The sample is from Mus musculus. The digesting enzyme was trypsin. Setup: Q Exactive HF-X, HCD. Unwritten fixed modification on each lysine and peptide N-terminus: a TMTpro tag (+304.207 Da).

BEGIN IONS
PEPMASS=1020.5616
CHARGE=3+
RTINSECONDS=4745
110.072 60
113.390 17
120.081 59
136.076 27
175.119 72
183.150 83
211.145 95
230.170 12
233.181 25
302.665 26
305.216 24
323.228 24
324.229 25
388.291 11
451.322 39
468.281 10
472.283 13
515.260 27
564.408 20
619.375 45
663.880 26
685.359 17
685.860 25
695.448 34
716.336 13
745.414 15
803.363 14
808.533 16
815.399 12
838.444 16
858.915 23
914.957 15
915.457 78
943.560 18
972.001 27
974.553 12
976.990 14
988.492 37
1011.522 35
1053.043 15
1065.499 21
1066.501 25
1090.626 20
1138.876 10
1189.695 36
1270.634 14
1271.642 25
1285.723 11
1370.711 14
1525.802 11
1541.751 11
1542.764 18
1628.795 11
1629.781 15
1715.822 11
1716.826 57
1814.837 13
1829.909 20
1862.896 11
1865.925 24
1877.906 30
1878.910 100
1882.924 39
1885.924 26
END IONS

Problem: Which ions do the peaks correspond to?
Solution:
y1 +K	451.322
y2 +L	564.408
y3 +M	695.448
y4 +I	808.533
y8	1285.723
b3 +SIN	619.375
b7	943.560
b8 +F	1090.626
b9 +V	1189.695
b10^2 +H	663.880
b11^2 +Y	745.414
b13^2 +GE	838.444
b17^2	1053.043
imm(H)	110.072
imm(F)	120.081
imm(Y)	136.076
intact tag	305.216

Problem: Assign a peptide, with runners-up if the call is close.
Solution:
* SINPLGGFVHYGEVTNDFIMLK | near certain

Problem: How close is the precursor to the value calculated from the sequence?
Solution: By calculation the m/z is 1020.5555, which means an error of +6.0 ppm.

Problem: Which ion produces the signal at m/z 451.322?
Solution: The m/z 451.322 peak is y1, meaning the last residue (K), charge 1+.

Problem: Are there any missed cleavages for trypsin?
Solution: It has none.